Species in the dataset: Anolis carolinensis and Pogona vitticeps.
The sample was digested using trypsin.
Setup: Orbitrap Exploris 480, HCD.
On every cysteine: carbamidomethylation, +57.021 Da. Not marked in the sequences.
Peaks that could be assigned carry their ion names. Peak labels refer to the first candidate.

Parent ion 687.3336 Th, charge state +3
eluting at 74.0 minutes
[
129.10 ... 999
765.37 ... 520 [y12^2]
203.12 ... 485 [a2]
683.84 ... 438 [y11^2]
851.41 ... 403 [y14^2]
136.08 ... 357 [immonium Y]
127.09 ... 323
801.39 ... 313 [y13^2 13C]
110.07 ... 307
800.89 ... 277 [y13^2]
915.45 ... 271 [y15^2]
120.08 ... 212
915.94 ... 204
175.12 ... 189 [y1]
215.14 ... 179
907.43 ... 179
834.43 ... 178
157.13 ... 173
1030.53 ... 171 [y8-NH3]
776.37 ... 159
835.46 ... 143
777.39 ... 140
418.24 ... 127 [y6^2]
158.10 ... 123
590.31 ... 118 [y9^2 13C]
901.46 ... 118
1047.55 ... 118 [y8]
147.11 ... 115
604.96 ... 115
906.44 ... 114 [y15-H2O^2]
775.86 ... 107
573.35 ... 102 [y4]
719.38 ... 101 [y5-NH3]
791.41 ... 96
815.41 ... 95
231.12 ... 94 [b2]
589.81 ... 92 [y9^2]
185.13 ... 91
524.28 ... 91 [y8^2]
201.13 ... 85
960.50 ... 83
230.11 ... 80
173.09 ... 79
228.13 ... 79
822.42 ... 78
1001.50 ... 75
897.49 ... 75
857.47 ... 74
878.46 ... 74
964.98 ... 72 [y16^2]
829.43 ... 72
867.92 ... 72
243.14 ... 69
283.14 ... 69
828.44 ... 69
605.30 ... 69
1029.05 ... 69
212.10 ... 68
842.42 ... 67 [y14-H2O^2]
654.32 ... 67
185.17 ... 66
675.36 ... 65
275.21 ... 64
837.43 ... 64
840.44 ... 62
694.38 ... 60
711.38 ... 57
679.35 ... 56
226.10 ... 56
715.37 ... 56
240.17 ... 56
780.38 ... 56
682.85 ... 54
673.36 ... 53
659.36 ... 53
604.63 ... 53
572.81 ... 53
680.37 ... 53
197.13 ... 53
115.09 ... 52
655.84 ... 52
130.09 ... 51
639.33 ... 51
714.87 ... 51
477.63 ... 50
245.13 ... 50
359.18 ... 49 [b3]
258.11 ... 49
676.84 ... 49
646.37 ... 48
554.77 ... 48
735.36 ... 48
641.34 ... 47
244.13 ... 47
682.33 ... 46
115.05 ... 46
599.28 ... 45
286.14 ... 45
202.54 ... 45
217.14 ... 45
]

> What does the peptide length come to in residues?
The peptide has 17 residues.

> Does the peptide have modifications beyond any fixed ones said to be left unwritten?
Negative.

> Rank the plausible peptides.
MVQTAYGMMPDVYLRER
Conf.: 99%